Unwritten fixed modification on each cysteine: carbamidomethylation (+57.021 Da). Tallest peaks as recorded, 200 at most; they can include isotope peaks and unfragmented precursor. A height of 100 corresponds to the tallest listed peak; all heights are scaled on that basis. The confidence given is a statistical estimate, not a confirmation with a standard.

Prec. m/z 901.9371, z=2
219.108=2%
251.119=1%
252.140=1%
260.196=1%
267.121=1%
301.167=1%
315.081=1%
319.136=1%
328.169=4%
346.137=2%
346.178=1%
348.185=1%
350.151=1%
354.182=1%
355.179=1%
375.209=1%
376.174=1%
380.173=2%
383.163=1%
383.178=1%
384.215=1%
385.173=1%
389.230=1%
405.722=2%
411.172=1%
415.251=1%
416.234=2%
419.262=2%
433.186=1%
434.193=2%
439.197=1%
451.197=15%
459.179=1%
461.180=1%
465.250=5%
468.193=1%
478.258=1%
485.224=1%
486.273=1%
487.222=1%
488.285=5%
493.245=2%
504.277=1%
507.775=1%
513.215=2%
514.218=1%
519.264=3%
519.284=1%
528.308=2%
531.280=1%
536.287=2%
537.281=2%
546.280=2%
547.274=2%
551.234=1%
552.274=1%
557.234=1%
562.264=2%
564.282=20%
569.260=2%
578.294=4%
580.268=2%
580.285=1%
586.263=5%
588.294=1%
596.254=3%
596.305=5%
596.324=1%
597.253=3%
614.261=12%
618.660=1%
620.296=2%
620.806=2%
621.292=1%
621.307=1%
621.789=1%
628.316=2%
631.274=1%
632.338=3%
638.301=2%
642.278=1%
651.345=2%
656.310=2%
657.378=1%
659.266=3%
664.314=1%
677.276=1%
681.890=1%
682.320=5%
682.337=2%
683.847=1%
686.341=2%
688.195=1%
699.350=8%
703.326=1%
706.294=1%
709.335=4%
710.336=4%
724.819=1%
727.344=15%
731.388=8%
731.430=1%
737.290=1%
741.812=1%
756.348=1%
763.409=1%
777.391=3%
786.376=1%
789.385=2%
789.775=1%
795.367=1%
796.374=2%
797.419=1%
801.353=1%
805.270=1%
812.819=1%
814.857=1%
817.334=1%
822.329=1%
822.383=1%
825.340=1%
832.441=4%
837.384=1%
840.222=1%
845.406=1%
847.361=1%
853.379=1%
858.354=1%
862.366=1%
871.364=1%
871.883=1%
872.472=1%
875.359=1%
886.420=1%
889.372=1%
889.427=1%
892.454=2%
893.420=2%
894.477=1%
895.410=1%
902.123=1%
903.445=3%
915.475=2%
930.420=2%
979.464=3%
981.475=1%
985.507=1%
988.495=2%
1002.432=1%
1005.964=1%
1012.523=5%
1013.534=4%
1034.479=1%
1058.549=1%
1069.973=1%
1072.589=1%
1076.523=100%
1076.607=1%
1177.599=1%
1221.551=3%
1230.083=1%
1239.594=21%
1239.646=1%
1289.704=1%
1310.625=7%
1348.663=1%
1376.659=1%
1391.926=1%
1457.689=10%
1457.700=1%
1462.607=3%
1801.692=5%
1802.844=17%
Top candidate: ITMFAYPM[Oxidation]TPTDASIK
Conf.: probable, 90%
Mass error: -1.9 ppm
Explained intensity: 50%
Bond coverage: 8 of 15
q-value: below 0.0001
Observed mass: 1801.860 Da
Stretches of unproven order: I1-M3, P10-S14, I15-K16
Fragment matches: 1076.523 is y_10 | 1239.594 is y_11 | 564.282 is b_5 | 727.344 is b_6 | 451.197 is internal TMFA | 731.388 is y_7 | 699.350 is a_6 | 1310.625 is y_12 | 465.250 is a_4 | 1012.523 is y_10-CH4SO | 1013.534 is y_10-CH4SO iso1 | 328.169 is b_3-H2O | 709.335 is b_6-H2O | 832.441 is y_8 | 659.266 is internal PM[Oxidation]TPTD | 979.464 is y_9 | 620.296 is y_11²⁺ | 915.475 is y_9-CH4SO | 546.280 is b_5-H2O | 493.245 is b_4 | 513.215 is internal MFAY | 536.287 is a_5 | 893.420 is parent-NH3²⁺ | 588.294 is y_11-CH4SO²⁺ | 1457.700 is y_13 | 350.151 is internal MFA | 346.178 is b_3 | 514.218 is internal MFAY iso1 | 385.173 is internal PTDA | 260.196 is y_2

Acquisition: The sample was digested using trypsin. Data were collected on timsTOF Pro.